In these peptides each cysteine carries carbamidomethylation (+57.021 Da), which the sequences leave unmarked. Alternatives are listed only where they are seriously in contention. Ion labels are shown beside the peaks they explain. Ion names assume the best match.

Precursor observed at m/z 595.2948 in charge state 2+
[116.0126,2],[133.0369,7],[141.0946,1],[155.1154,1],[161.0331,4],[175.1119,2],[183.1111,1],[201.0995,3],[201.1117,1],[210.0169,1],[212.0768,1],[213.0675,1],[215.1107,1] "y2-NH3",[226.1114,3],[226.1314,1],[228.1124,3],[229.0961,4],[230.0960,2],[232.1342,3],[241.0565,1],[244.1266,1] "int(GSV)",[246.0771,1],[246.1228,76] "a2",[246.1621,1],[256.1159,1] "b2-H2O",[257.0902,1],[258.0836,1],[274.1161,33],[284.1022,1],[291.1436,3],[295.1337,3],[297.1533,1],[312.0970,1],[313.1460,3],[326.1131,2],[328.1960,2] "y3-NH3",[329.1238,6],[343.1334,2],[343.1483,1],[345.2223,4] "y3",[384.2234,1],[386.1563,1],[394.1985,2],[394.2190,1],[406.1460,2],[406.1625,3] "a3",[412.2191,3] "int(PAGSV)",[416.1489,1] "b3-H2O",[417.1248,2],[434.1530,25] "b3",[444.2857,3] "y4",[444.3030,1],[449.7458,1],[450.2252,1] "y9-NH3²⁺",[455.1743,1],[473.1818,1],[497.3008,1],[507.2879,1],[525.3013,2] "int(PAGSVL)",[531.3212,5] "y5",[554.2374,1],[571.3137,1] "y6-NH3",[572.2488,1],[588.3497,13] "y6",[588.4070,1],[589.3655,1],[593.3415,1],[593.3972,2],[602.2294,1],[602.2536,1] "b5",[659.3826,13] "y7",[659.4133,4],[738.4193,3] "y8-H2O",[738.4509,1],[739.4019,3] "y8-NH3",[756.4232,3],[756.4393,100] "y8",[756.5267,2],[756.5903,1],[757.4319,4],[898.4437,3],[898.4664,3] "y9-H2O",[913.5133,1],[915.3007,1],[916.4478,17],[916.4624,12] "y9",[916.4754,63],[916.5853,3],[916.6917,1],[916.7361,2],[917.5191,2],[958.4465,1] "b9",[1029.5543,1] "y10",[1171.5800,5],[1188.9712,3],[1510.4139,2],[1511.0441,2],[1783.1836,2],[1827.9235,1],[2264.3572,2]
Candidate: CICPAGSVLGR - high
PTMs: only the fixed ones; Chemical formula: C48H84N16O15S2; Precursor mass error: +0.6 ppm; Matched intensity: 52%; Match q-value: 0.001; Protein: Pro-epidermal growth factor (Egf, P01132); Stretches of unproven order: G10-R11

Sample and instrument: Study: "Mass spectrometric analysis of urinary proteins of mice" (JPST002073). The sample material stems from Mus musculus. The study identifies urinary proteins that rise when proximal tubular endocytic uptake via megalin is lost. Urine from conditional megalin knockout mice was compared with control mice, and urine from cilastatin-treated C57BL/6J mice with vehicle-treated mice, with four mice per group and two injections per sample. Enzyme: trypsin. Acquisition instrument: TripleTOF 5600.